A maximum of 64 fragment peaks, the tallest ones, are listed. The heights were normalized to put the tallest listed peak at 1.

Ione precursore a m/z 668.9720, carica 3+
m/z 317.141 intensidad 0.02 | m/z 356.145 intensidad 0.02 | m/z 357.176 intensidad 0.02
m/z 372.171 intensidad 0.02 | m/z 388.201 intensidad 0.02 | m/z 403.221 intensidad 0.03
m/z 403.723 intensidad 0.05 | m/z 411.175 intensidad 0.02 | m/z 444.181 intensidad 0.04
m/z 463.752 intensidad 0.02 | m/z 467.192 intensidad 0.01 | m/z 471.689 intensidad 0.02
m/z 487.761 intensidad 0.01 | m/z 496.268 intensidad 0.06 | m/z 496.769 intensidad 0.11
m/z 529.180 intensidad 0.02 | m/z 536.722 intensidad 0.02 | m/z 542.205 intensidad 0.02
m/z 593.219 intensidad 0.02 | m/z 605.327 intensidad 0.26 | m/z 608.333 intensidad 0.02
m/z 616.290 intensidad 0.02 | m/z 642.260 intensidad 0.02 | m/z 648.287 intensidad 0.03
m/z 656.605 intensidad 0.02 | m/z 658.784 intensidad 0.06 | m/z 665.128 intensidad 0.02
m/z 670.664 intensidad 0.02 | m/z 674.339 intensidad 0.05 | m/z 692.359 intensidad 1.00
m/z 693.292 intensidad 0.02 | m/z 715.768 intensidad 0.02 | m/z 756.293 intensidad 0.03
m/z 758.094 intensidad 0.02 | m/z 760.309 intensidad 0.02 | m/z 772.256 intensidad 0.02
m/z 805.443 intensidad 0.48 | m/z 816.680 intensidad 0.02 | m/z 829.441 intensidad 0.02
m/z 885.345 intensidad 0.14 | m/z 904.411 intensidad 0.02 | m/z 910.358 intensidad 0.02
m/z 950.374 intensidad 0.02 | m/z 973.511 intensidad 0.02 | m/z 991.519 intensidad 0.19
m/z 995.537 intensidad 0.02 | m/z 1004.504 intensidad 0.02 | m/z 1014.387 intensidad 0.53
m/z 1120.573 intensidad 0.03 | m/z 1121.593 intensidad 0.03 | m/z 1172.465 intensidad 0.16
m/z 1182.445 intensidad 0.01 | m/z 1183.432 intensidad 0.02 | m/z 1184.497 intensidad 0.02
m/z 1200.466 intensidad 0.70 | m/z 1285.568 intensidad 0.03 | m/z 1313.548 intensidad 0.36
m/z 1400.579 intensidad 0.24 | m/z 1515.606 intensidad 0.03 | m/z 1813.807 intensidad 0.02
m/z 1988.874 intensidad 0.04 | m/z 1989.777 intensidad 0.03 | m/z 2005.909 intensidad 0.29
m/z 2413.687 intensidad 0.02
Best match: M[Oxidation]HEDINEEWISDK[hydroxyisobutyryl]TR [90%]
Modifications: oxidation on M1 and hydroxyisobutyrylation on K13 | Formula: C84H129N23O32S | Calculated mass: 2003.8895 Da | Precursor mass error: +2.3 ppm | Explained intensity: 77% | Backbone bonds with an ion: 9 of 14 | Order not shown by the fragments: M1-D4, K13-R15
Peak identities: 357.176 -> int INE, 403.221 -> y6²⁺, 496.268 -> y7²⁺, 529.180 -> b4, 605.327 -> y4, 642.260 -> b5, 674.339 -> y5-H2O, 692.359 -> y5, 756.293 -> b6, 805.443 -> y6, 885.345 -> b7, 973.511 -> y7-H2O, 991.519 -> y7, 1014.387 -> b8, 1120.573 -> y8, 1172.465 -> a9, 1182.445 -> b9-H2O, 1183.432 -> b9-NH3, 1200.466 -> b9, 1313.548 -> b10, 1400.579 -> b11, 1515.606 -> b12

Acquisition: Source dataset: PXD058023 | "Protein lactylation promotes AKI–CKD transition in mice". organism=Mus musculus. Sample details: material: kidney. Enzymatic digestion was performed using trypsin. What were the spectra measured on? timsTOF Pro. Multiply charged fragments may be listed at their singly charged m/z, since the data were charge-deconvoluted.